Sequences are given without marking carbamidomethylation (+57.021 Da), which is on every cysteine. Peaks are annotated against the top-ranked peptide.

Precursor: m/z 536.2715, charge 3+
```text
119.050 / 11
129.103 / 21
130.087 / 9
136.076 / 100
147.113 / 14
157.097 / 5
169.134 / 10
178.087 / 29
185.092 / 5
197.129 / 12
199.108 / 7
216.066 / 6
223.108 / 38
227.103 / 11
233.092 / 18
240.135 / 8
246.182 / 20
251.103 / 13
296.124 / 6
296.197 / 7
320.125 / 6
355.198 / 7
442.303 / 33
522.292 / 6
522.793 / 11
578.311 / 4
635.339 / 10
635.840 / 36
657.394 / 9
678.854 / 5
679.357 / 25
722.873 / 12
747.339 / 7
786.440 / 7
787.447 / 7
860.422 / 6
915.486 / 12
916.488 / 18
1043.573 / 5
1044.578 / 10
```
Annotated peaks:
- y1-H2O, 129.103
- y1-NH3, 130.087
- imm. Y, 136.076
- y1, 147.113
- int(SP-CO), 157.097
- int(PV-CO), 169.134
- int(SP), 185.092
- int(PV), 197.129
- int(PE-CO), 199.108
- a2, 223.108
- int(PE), 227.103
- b2-H2O, 233.092
- y2, 246.182
- b2, 251.103
- int(PVV), 296.197
- b3-H2O, 320.125
- int(PEK), 355.198
- y4, 442.303
- y9++, 522.292
- y11++, 635.339
- y6, 657.394
- y12++, 678.854
- y7, 786.440
- y8, 915.486
- y9, 1043.573
Interpretation: YSSPEKEESQPVVK
Confidence in the match: very strong, 99%
Modified residues: none; Elemental formula: C70H111N17O26; Calculated monoisotopic mass: 1605.7886 Da; Explained intensity: 67%; Bond coverage: 9 of 13; From protein: Neuronal acetylcholine receptor subunit beta-3 (CHRNB3, Q05901); Position in protein: 356-369; Species: Homo sapiens; Measured neutral mass: 1605.793 Da

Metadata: Sample from Homo sapiens. Proteolysis: trypsin. The peptide ions were fragmented by HCD.